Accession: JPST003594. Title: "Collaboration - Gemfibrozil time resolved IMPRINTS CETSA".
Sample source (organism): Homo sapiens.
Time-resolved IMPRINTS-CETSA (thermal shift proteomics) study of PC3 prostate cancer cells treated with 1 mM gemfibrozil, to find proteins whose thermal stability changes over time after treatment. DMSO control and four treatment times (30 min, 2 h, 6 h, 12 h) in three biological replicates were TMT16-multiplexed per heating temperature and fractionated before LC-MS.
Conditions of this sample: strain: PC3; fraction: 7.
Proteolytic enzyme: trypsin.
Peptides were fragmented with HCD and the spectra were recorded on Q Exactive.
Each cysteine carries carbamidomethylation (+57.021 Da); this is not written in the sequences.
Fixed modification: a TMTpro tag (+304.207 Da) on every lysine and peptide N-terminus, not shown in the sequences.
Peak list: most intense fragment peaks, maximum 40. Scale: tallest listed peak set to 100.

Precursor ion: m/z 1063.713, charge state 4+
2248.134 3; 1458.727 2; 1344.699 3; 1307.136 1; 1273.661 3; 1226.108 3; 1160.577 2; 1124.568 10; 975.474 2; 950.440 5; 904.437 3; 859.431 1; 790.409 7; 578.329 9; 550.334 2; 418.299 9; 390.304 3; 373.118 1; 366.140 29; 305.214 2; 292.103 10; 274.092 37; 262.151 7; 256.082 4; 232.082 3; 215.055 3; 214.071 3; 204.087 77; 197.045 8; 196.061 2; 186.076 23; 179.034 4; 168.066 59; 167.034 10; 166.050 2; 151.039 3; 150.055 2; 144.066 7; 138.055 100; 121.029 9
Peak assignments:
262.151  y2
418.299  b1
578.329  b2
790.409  b4
950.440  b5
1160.577  b7
1273.661  b8
1344.699  b9
390.304  a1
550.334  a2
138.055  oxonium HexNAc fragment
144.066  oxonium HexNAc fragment
168.066  oxonium HexNAc-2H2O
186.076  oxonium HexNAc-H2O
204.087  oxonium HexNAc
274.092  oxonium NeuAc-H2O
292.103  oxonium NeuAc
366.140  oxonium HexHexNAc
1124.568  Y1(2+)
1226.108  Y2(2+)
1307.136  Y3(2+)
2248.134  Y1
373.118  internal CPD
305.214  whole tag
Candidate: LCPDCPLLAPLN(HexNAc4Hex5NeuAc2)DSR isolated at M+2 (confidence 0.90)
PTMs: an N-glycan of composition HexNAc4Hex5NeuAc2 on N12 | Calculated mass: 4248.8131 Da | Matched intensity: 87% | Bond coverage: 8 of 14 | Protein match: Alpha-2-HS-glycoprotein (AHSG, P12763) | Position in protein: 145-159 | Protein's organism: Bos taurus